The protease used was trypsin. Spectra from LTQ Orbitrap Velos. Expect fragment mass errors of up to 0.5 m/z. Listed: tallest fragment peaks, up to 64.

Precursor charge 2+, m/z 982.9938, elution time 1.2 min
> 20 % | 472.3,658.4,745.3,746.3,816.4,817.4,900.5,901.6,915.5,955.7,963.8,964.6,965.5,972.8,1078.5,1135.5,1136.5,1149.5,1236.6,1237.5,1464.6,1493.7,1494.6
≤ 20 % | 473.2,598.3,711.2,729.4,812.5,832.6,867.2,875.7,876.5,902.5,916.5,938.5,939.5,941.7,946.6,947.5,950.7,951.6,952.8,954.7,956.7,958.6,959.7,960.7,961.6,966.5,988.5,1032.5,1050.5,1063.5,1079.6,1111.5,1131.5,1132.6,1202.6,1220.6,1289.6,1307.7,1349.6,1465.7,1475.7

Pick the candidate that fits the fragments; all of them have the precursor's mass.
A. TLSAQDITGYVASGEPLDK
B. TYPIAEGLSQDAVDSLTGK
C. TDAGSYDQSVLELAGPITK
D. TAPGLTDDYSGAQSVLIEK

(A)

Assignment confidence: 99%
Identified fragments: y4 at 472.3; b6-H2O at 598.3; y6 at 658.4; b7-H2O at 711.2; b7 at 729.4; y7 at 745.3; y7 M+1 at 746.3; y8 at 816.4; y8 M+1 at 817.4; y16 2+ at 832.6; y9 at 915.5; y9 M+1 at 916.5; b10-H2O at 1032.5; b10 at 1050.5; y10 at 1078.5; y10 M+1 at 1079.6; b11-H2O at 1131.5; b11-H2O M+1 at 1132.6; y11 at 1135.5; y11 M+1 at 1136.5; b11 at 1149.5; b12-H2O at 1202.6; b12 at 1220.6; y12 at 1236.6; y12 M+1 at 1237.5; b13-H2O at 1289.6; b13 at 1307.7; y13 at 1349.6; y14 at 1464.6; y14 M+1 at 1465.7; b15-H2O at 1475.7; b15 at 1493.7; b15 M+1 at 1494.6